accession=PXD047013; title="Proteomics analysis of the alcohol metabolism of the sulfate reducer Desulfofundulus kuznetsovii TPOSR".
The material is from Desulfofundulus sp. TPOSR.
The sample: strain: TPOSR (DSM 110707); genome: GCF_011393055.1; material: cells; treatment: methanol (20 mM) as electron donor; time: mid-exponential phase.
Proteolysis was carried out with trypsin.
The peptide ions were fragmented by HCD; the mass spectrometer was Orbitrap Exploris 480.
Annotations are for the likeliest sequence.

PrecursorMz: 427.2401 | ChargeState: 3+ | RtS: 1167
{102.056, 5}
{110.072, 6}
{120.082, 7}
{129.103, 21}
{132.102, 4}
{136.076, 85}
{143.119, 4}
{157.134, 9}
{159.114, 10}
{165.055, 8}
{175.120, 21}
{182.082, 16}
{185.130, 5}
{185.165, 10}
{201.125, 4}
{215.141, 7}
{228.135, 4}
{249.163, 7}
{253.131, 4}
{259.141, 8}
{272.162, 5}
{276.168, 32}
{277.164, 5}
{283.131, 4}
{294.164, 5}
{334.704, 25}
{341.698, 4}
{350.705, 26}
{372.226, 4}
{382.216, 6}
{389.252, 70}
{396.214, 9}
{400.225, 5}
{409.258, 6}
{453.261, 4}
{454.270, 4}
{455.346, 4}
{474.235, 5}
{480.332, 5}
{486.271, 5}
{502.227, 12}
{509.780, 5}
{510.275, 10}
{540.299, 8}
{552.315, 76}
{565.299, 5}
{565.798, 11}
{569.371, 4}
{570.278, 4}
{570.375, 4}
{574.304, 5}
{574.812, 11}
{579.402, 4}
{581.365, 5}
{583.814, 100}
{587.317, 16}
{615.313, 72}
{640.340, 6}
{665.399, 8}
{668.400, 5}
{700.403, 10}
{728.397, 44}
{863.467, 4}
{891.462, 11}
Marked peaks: 102.056: Imm-E, 136.076: Imm-Y, 175.120: y1, 201.125: b2, 215.141: int LT, 259.141: y2-NH3, 276.168: y2, 372.226: y3-NH3, 389.252: y3, 486.271: b4, 502.227: int SREE, 540.299: y8++, 552.315: y4, 574.812: y9-H2O++, 583.814: y9++, 587.317: a5, 615.313: b5, 665.399: y5, 700.403: a6, 728.397: b6, 863.467: a7, 891.462: b7
Sequence: LSREELYLTR, probability 0.99
Formula: C56H94N16O18
Calculated mass: 1278.6932 Da
Matched intensity: 67%
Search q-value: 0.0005
Source protein: Copper amine oxidase N-terminal domain-containing protein (SAMN02745219_02739, A0A1M6JYG9)
Protein positions: 196-205
Precursor neutral mass: 1278.698 Da